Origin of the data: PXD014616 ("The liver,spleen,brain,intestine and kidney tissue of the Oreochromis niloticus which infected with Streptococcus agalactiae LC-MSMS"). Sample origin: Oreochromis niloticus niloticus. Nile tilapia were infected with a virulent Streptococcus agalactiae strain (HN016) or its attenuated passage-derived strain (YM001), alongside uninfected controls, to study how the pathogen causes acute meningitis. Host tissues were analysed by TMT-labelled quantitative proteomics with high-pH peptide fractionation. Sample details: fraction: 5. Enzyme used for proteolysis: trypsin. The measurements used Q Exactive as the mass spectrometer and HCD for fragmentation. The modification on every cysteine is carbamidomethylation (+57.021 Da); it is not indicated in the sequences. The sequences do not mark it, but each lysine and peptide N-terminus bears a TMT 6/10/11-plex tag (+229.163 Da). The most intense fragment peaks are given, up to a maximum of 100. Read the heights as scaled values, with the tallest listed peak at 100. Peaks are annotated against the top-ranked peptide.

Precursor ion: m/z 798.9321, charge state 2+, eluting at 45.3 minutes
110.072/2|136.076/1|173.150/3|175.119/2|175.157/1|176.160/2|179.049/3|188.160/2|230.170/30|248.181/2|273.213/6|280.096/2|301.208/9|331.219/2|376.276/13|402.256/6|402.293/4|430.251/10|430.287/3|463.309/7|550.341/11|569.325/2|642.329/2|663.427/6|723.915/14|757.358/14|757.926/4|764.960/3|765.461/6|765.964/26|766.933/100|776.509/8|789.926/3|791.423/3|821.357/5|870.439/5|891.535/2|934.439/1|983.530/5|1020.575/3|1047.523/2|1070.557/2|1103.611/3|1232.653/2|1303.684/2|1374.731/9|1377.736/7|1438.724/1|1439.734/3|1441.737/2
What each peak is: 376.276 -> y1 | 463.309 -> y2 | 550.341 -> y3 | 663.427 -> y4 | 776.509 -> y5 | 891.535 -> y6 | 1020.575 -> y7 | 301.208 -> b1 | 430.251 -> b2 | 821.357 -> b5 | 934.439 -> b6 | 1047.523 -> b7 | 1103.611 -> y8-CH4SO | 1232.653 -> y9-CH4SO | 642.329 -> b4-CH4SO | 757.358 -> b5-CH4SO | 870.439 -> b6-CH4SO | 983.530 -> b7-CH4SO | 1070.557 -> b8-CH4SO | 273.213 -> a1 | 402.256 -> a2 | 766.933 -> parent-CH4SO++ | 789.926 -> parent-H2O++ | 230.170 -> cleaved tag
Rank 1: AEM[Oxidation]EDLISSK - near certain, 99%
PTMs: oxidation on M3
Elemental formula: C62[13C]8H119N13[15N]2O24S
Error: +0.9 ppm
Intensity explained: 70%
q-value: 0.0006
From protein: Myosin, heavy chain 11a, smooth muscle (MYH11, A0A669CGZ8)
Protein's organism: Oreochromis niloticus
Observed mass: 1595.850 Da
Order not fixed by the main ion series: none